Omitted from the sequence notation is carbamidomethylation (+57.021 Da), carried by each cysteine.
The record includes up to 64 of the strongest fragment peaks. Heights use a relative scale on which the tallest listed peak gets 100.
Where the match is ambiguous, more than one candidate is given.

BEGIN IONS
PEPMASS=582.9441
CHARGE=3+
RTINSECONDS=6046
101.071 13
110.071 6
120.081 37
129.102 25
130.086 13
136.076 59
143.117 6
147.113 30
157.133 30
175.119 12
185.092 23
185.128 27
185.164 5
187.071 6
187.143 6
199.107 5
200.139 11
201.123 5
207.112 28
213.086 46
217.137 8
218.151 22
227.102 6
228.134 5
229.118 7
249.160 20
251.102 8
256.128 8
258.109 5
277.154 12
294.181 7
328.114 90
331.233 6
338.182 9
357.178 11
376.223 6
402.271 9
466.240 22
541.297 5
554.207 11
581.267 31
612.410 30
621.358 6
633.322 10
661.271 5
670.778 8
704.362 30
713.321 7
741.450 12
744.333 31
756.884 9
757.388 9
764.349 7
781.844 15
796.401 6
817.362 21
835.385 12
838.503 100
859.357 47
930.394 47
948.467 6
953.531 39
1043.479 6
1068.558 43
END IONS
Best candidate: YIVEQALADYDQYR, probability 90%
Elemental formula: C79H115N19O26
Calculated mass: 1745.8261 Da
Matched intensity: 30%
Bonds covered: 11 of 13
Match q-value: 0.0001
Neutral mass: 1745.810 Da
Order taken from the database: Y1-I2, E4-Q5
Fragment matches: {"175.119": "y1", "338.182": "y2", "466.240": "y3", "581.267": "y4", "744.333": "y5", "859.357": "y6", "930.394": "y7", "1043.479": "y8", "277.154": "b2", "376.223": "b3", "633.322": "b5", "704.362": "b6", "249.160": "a2", "357.178": "VEQ internal", "101.071": "Q immonium", "136.076": "Y immonium"}

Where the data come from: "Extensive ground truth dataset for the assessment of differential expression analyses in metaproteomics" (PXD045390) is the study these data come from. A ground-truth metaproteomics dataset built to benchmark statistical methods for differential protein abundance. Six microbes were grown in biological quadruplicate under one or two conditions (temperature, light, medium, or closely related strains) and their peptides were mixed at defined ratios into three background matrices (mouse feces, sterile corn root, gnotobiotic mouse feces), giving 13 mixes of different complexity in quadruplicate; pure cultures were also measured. The peptides come from proteins digested with trypsin. How were the spectra acquired? On Orbitrap Exploris 480, using HCD.